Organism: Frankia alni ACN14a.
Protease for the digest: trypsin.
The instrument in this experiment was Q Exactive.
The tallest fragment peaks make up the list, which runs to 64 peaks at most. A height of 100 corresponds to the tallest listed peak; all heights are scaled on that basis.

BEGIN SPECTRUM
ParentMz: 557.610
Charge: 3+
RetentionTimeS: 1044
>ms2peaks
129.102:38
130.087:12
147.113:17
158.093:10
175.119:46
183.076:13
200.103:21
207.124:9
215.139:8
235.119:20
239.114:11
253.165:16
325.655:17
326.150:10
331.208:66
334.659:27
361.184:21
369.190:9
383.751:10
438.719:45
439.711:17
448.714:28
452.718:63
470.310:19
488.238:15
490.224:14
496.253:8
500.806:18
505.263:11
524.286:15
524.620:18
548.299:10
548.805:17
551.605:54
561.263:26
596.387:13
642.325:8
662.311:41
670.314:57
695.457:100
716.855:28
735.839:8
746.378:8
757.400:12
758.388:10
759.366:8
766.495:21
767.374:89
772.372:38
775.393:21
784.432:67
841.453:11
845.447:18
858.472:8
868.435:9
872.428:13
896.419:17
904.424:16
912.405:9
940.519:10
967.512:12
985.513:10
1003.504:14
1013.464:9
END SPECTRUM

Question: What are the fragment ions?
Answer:
y1+ 175.119
y3+ 361.184
y4+ 490.224
y5+ 561.263
y6+ 662.311
y7+ 775.393
y8++ 452.718
y9+ 1003.504
y13++ 716.855
b2+ 239.114
b6++ 334.659
b7+ 767.374
b8+ 896.419
b8++ 448.714
b9++ 505.263
y1-NH3+ 158.093
b6-H2O++ 325.655
b6-NH3++ 326.150
b8-H2O++ 439.711
b9-H2O++ 496.253
prec-H2O+++ 551.605
int. LT 215.139

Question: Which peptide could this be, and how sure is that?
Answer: HTGRTDVELTAEGER
Confidence in the match: secure
Probably mixed in: RPDATEPHAPKPVRV, 3+, precursor 557.31. Ions: b3+ 369.190, y4+ 470.310, b6+ 670.314, y6+ 695.457, y7+ 766.495, b8+ 904.424